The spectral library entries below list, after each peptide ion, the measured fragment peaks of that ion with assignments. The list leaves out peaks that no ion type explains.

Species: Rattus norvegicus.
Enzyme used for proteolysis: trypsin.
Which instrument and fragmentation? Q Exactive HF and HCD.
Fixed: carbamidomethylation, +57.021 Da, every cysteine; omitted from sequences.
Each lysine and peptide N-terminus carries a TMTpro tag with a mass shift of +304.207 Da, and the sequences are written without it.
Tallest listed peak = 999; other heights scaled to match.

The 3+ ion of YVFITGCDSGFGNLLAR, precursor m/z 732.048
120.081 603 [imm(F)]
158.092 66 [y1-NH3]
159.076 74 [internal TG]
172.072 56 [internal GN]
175.119 302 [y1]
177.102 43 [internal GF-CO]
185.056 50 [internal DS-H2O]
190.064 21 [internal GC-CO]
197.128 32 [internal IT-H2O]
200.139 23 [internal NL-CO]
203.066 29 [internal DS]
205.097 38 [internal GF]
215.139 34 [internal IT]
218.059 55 [internal GC]
228.134 26 [internal NL]
229.129 58 [y2-NH3]
246.156 179 [y2]
276.065 81 [internal CD]
285.155 85 [internal GNL]
305.214 94 [tag ion]
319.107 35 [internal TGC]
319.140 49 [internal FGN]
333.086 42 [internal GCD]
342.213 39 [y3-NH3]
345.086 23 [internal CDS-H2O]
359.240 119 [y3]
363.097 31 [internal CDS]
434.134 36 [internal TGCD]
440.283 198 [a1]
468.277 723 [b1]
472.324 77 [y4]
539.351 130 [a2]
567.346 999 [b2]
569.339 27 [y5-NH3]
586.367 57 [y5]
643.388 314 [y6]
686.420 187 [a3]
714.414 948 [b3]
790.457 128 [y7]
799.504 52 [a4]
827.499 196 [b4]
847.478 238 [y8]
928.546 43 [b5]
934.510 293 [y9]
1031.527 24 [y10-H2O]
1049.537 131 [y10]
1209.568 34 [y11]
1266.589 57 [y12]
1367.636 33 [y13]
How sure: 99%